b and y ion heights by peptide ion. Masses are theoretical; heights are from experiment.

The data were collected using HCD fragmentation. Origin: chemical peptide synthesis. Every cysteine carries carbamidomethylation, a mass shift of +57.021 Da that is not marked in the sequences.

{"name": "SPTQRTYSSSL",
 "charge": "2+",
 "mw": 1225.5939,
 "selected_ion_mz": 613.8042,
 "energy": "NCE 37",
 "mz_array": [132.102, 185.092, 219.134, 286.140, 306.166, 336.177, 407.209, 414.198, 417.709, 461.225, 504.741, 570.299, 671.347, 813.410, 834.410, 921.442, 941.469, 1008.474, 1042.516, 1095.506, 1139.569],
 "intensity_array": [67, 39, 100, 6, 5, 8, 6, 4, 17, 9, 3, 28, 21, 20, 34, 35, 32, 33, 72, 16, 4],
 "label": ["y1", "b2", "y2", "b3", "y3", "b6^2", "y7^2", "b4", "b7^2", "b8^2", "b9^2", "b5", "b6", "y7", "b7", "b8", "y8", "b9", "y9", "b10", "y10"]}

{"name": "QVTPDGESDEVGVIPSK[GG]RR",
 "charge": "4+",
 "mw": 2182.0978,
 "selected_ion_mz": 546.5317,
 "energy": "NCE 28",
 "mz_array": [228.134, 329.182, 379.225, 435.767, 485.301, 513.812, 541.262, 563.346, 598.283, 618.982, 627.867, 652.664, 685.381, 727.326, 728.897, 814.358, 821.929, 879.442, 929.385, 1058.427],
 "intensity_array": [3, 5, 3, 5, 6, 100, 3, 42, 6, 4, 18, 2, 18, 8, 21, 2, 1, 1, 4, 7],
 "label": ["b2", "b3", "y5^2", "y6^2", "y7^2", "y8^2", "b5", "y9^2", "b6", "y16^3", "y10^2", "y17^3", "y11^2", "b7", "y12^2", "b8", "y14^2", "y15^2", "b9", "b10"]}

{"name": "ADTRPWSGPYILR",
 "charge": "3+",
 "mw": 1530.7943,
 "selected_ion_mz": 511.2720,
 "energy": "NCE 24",
 "mz_array": [175.119, 187.071, 271.140, 282.679, 288.119, 288.203, 331.205, 359.716, 364.180, 401.287, 403.232, 407.696, 436.206, 444.220, 484.733, 544.798, 564.350, 566.265, 622.849, 661.403, 673.372, 718.425, 727.352, 730.886, 805.457, 814.384, 871.406, 1131.522],
 "intensity_array": [5, 20, 1, 1, 1, 10, 93, 29, 3, 22, 6, 11, 17, 7, 5, 5, 31, 2, 9, 47, 100, 25, 10, 43, 12, 15, 29, 1],
 "label": ["y1", "b2", "b5^2", "y4^2", "b3", "y2", "y5^2", "y6^2", "b6^2", "y3", "y7^2", "b7^2", "b8^2", "b4", "b9^2", "y9^2", "y4", "b10^2", "y10^2", "y5", "y11^2", "y6", "b6", "y12^2", "y7", "b7", "b8", "b10"]}

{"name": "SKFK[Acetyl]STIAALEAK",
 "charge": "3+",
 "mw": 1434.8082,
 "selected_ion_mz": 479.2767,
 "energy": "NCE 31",
 "mz_array": [147.113, 216.134, 218.150, 230.642, 267.158, 347.193, 358.221, 460.277, 531.314, 533.308, 602.351, 620.340, 645.359, 715.435, 721.388, 816.483, 834.472, 905.509],
 "intensity_array": [11, 7, 28, 1, 4, 16, 1, 30, 45, 19, 100, 6, 1, 16, 28, 6, 6, 1],
 "label": ["y1", "b2", "y2", "y4^2", "b4^2", "y3", "y7^2", "y4", "y5", "b4", "y6", "b5", "b12^2", "y7", "b6", "y8", "b7", "b8"]}

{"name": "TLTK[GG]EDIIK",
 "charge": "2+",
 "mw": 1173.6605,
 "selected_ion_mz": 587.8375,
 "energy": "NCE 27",
 "mz_array": [147.113, 215.139, 260.197, 316.187, 373.281, 480.772, 488.308, 537.314, 558.325, 617.350, 802.394, 859.488, 915.478, 960.536, 1028.562],
 "intensity_array": [28, 32, 11, 7, 7, 54, 7, 15, 4, 14, 4, 21, 12, 100, 8],
 "label": ["y1", "b2", "y2", "b3", "y3", "y7^2", "y4", "y8^2", "b4", "y5", "b6", "y6", "b7", "y7", "b8"]}

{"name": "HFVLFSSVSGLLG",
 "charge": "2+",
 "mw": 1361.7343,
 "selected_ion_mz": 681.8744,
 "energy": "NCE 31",
 "mz_array": [189.123, 285.135, 302.207, 359.229, 366.197, 384.203, 409.713, 446.261, 459.248, 497.287, 502.764, 531.274, 587.816, 644.355, 731.388, 818.420, 917.488, 1004.520, 1061.542, 1174.625],
 "intensity_array": [68, 13, 3, 1, 6, 13, 6, 3, 17, 19, 9, 10, 4, 30, 16, 33, 22, 11, 100, 70],
 "label": ["y2", "b2", "y3", "y4", "b6^2", "b3", "b7^2", "y5", "b8^2", "b4", "b9^2", "b10^2", "b11^2", "b5", "b6", "b7", "b8", "b9", "b10", "b11"]}

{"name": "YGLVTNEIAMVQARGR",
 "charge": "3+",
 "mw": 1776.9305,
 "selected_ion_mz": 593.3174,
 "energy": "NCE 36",
 "mz_array": [175.119, 221.092, 232.140, 334.176, 409.227, 444.745, 501.287, 565.809, 587.337, 622.830, 673.354, 686.406, 722.888, 779.430, 807.941, 817.446, 888.483, 1001.567],
 "intensity_array": [9, 33, 5, 21, 2, 11, 19, 10, 5, 26, 100, 4, 59, 13, 40, 6, 9, 5],
 "label": ["y1", "b2", "y2", "b3", "y7^2", "y8^2", "y9^2", "y10^2", "y5", "y11^2", "y12^2", "y6", "y13^2", "y14^2", "y15^2", "y7", "y8", "y9"]}

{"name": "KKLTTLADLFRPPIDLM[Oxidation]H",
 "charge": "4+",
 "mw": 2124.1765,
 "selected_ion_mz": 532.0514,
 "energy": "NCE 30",
 "mz_array": [129.102, 156.077, 257.197, 286.692, 303.112, 343.234, 370.281, 378.753, 418.894, 419.710, 429.931, 436.266, 462.282, 471.329, 480.915, 492.808, 494.633, 497.761, 518.610, 531.223, 571.295, 572.377, 627.837, 666.368, 685.350, 685.461, 720.869, 756.498, 777.411, 838.413, 855.501, 871.525, 912.043],
 "intensity_array": [11, 51, 2, 3, 6, 14, 2, 9, 7, 2, 4, 18, 1, 5, 3, 4, 2, 12, 1, 9, 65, 14, 47, 2, 100, 12, 83, 5, 7, 8, 3, 7, 1],
 "label": ["b2^2", "y1", "b2", "b5^2", "y2", "b6^2", "b3", "b7^2", "y10^3", "y7^2", "b11^3", "b8^2", "b12^3", "b4", "y12^3", "b9^2", "b13^3", "y8^2", "y13^3", "y4", "y9^2", "b5", "y10^2", "y17^3", "y11^2", "b6", "y12^2", "b7", "y13^2", "y7", "b15^2", "b8", "b16^2"]}

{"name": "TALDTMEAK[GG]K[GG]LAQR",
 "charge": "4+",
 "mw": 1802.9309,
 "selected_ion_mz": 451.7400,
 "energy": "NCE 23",
 "mz_array": [173.092, 175.119, 187.611, 286.176, 303.178, 324.530, 348.209, 365.222, 374.215, 391.223, 401.203, 434.903, 468.586, 486.291, 487.299, 501.261, 502.251, 506.928, 521.809, 543.947, 544.623, 568.302, 586.331, 633.291, 651.851, 659.327, 702.375, 729.437, 751.388, 759.888, 762.334],
 "intensity_array": [49, 10, 2, 7, 14, 2, 3, 19, 48, 4, 16, 4, 14, 33, 34, 5, 47, 5, 88, 3, 43, 10, 100, 14, 21, 4, 48, 14, 4, 47, 4],
 "label": ["b2", "y1", "y3^2", "b3", "y2", "y6^3", "y7^3", "y5^2", "y3", "y8^3", "b4", "y9^3", "y10^3", "y6^2", "y4", "b12^3", "b5", "y11^3", "y7^2", "b13^3", "y12^3", "y13^3", "y8^2", "b6", "y9^2", "b10^2", "y10^2", "y5", "b12^2", "y11^2", "b7"]}

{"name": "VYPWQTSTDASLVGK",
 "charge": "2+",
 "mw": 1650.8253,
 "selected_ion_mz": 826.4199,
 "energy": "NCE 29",
 "mz_array": [147.113, 204.134, 263.139, 303.203, 360.192, 574.356, 646.828, 689.383, 695.354, 776.886, 790.430, 877.463, 978.510, 1106.569, 1292.648, 1389.701],
 "intensity_array": [2, 11, 6, 4, 1, 1, 6, 2, 100, 12, 7, 13, 26, 23, 6, 14],
 "label": ["y1", "y2", "b2", "y3", "b3", "y6", "y12^2", "y7", "y13^2", "y14^2", "y8", "y9", "y10", "y11", "y12", "y13"]}

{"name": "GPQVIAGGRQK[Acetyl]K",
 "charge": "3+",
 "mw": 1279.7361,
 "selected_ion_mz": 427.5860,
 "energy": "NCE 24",
 "mz_array": [147.113, 155.081, 283.140, 317.218, 358.214, 382.208, 393.733, 450.275, 495.293, 499.809, 563.838, 658.399, 715.421, 786.458, 899.542],
 "intensity_array": [2, 20, 13, 2, 11, 9, 39, 84, 2, 100, 73, 2, 9, 17, 5],
 "label": ["y1", "b2", "b3", "y2", "y6^2", "b4", "y7^2", "y8^2", "b5", "y9^2", "y10^2", "y5", "y6", "y7", "y8"]}

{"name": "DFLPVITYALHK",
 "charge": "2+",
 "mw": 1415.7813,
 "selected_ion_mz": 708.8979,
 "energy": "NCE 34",
 "mz_array": [147.113, 263.103, 284.172, 376.187, 397.256, 468.293, 473.239, 521.308, 577.850, 631.356, 732.404, 845.488, 944.556, 1041.609],
 "intensity_array": [19, 100, 24, 9, 9, 12, 4, 63, 5, 13, 38, 55, 22, 95],
 "label": ["y1", "b2", "y2", "b3", "y3", "y4", "b4", "y9^2", "y10^2", "y5", "y6", "y7", "y8", "y9"]}

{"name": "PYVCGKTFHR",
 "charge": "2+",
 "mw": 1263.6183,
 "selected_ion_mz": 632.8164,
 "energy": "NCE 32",
 "mz_array": [175.119, 261.123, 312.178, 360.192, 373.209, 453.224, 459.246, 502.758, 520.222, 560.294, 577.244, 584.290, 688.389, 705.339, 745.410, 806.387, 905.441, 953.455, 1004.509, 1167.573],
 "intensity_array": [48, 100, 9, 24, 2, 24, 10, 44, 7, 22, 2, 40, 7, 4, 45, 2, 92, 2, 75, 16],
 "label": ["y1", "b2", "y2", "b3", "y6^2", "y7^2", "y3", "y8^2", "b4", "y4", "b5", "y9^2", "y5", "b6", "y6", "b7", "y7", "b8", "y8", "y9"]}